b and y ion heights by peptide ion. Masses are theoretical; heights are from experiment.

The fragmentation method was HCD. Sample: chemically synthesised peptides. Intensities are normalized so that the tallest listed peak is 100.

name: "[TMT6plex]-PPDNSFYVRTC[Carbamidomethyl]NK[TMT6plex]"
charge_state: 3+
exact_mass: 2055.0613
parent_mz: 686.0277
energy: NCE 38
mzs: [327.223, 376.276, 490.319, 539.303, 650.349, 653.346, 702.369, 740.378, 751.397, 759.390, 816.904, 840.904, 865.430, 887.446, 1050.509]
intensities: [6, 31, 25, 81, 31, 25, 6, 31, 44, 100, 12, 6, 56, 38, 19]
label: ["b1", "y1", "y2", "b3", "y3", "b4", "y9^2", "b5", "y4", "y10^2", "y11^2", "b12^2", "y12^2", "b6", "b7"]

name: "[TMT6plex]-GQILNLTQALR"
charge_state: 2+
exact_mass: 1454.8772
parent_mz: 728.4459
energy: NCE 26
mzs: [175.119, 287.192, 288.203, 415.250, 487.299, 528.334, 585.354, 641.418, 701.430, 755.461, 815.473, 868.545, 928.557, 1041.641, 1097.652, 1168.689, 1169.700, 1281.773]
intensities: [100, 38, 19, 59, 11, 73, 23, 59, 24, 46, 49, 44, 78, 45, 36, 49, 46, 77]
label: ["y1", "b1", "y2", "b2", "y4", "b3", "y10^2", "b4", "y6", "b5", "y7", "b6", "y8", "y9", "b8", "b9", "y10", "b10"]

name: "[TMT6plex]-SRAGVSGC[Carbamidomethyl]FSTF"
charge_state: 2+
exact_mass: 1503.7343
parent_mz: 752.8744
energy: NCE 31
mzs: [166.086, 267.134, 354.166, 473.303, 502.761, 576.295, 619.811, 670.335, 700.430, 787.462, 844.484, 1004.514, 1151.583, 1238.615]
intensities: [18, 28, 4, 5, 46, 49, 100, 87, 9, 5, 7, 14, 19, 22]
label: ["y1", "y2", "y3", "b2", "b8^2", "b9^2", "b10^2", "b11^2", "b5", "b6", "b7", "b8", "b9", "b10"]

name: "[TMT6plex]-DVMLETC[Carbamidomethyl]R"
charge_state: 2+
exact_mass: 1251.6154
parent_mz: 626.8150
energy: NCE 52
mzs: [175.119, 335.150, 345.197, 436.197, 444.266, 565.240, 575.306, 678.324, 688.390, 817.433, 908.433]
intensities: [37, 10, 100, 10, 65, 2, 48, 2, 8, 2, 2]
label: ["y1", "y2", "b1", "y3", "b2", "y4", "b3", "y5", "b4", "b5", "y7"]

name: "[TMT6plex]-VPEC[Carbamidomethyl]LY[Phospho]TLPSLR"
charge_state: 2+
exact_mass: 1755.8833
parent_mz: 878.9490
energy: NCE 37
mzs: [175.119, 288.203, 329.239, 375.235, 426.291, 472.288, 555.334, 585.372, 601.786, 686.420, 714.833, 715.365, 828.449, 929.449, 1042.533, 1071.478, 1172.526, 1202.564, 1285.610, 1428.659]
intensities: [28, 7, 100, 3, 2, 35, 8, 7, 1, 6, 3, 7, 6, 6, 4, 2, 3, 5, 2, 33]
label: ["y1", "y2", "b1", "y3", "b2", "y4", "b3", "y5", "y9^2", "y6", "y11^2", "b4", "b5", "y7", "y8", "b6", "b7", "y9", "b8", "y11"]

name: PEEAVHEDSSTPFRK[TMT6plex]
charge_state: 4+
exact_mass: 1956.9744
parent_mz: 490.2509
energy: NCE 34
mzs: [227.103, 332.158, 356.145, 376.276, 388.753, 396.680, 427.182, 439.276, 454.193, 478.251, 482.793, 511.274, 534.953, 577.967, 583.822, 620.981, 648.343, 716.873, 766.407, 801.925]
intensities: [16, 18, 10, 55, 6, 5, 17, 3, 6, 64, 7, 15, 15, 32, 65, 52, 100, 55, 9, 6]
label: ["b2", "b6^2", "b3", "y1", "y4^2", "b7^2", "b4", "y5^2", "b8^2", "y10^3", "y6^2", "y11^3", "y12^3", "y13^3", "y8^2", "y14^3", "y9^2", "y10^2", "y11^2", "y12^2"]